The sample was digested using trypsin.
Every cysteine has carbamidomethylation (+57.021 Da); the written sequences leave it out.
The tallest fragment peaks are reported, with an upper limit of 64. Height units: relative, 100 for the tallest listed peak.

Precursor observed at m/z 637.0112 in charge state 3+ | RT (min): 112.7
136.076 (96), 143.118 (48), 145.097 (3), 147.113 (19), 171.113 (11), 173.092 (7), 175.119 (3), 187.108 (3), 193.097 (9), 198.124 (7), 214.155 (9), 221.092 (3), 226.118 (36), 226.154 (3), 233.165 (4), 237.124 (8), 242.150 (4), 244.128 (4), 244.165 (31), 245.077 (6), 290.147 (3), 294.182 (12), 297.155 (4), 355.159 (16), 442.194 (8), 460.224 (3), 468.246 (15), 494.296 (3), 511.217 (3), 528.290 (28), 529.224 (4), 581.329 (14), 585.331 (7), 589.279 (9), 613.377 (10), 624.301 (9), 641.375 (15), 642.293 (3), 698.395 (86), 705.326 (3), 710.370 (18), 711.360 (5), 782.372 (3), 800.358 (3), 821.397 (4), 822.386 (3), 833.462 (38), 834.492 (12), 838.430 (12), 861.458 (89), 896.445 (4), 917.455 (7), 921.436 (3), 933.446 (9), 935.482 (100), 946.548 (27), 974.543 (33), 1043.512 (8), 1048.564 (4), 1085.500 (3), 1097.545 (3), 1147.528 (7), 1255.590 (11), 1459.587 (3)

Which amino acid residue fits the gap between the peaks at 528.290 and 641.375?
They sit 113.085 apart, and that matches leucine or isoleucine (L/I) (residue mass 113.084).

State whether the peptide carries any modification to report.
No modification to report.

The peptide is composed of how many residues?
It contains 17 residues.

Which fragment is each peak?
147.11 -> y1, 294.18 -> y2, 494.30 -> y4, 581.33 -> y5, 710.37 -> y6, 838.43 -> y7, 935.48 -> y8, 468.25 -> y8++, 1048.56 -> y9, 528.29 -> b5, 641.38 -> b6, 698.40 -> b7, 861.46 -> b8, 974.54 -> b9, 821.40 -> y7-NH3, 613.38 -> a6, 833.46 -> a8, 946.55 -> a9, 143.12 -> int(LG-CO), 171.11 -> int(LG), 193.10 -> int(GY-CO), 198.12 -> int(PQ-CO), 221.09 -> int(GY), 226.12 -> int(PQ), 355.16 -> int(PQE), 442.19 -> int(PQES), 529.22 -> int(PQESS), 136.08 -> immonium Y

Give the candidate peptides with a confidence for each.
RSNLGIGYLPQESSIFK
ID confidence: 0.99

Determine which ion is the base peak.
The peak at m/z 935.482 is the ion y8, which here means the last 8 residues (PQESSIFK), charge 1+.

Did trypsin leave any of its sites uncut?
1, located after R1.

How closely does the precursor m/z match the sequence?
The theoretical value, m/z 637.0108, yields a relative error of +0.7 ppm.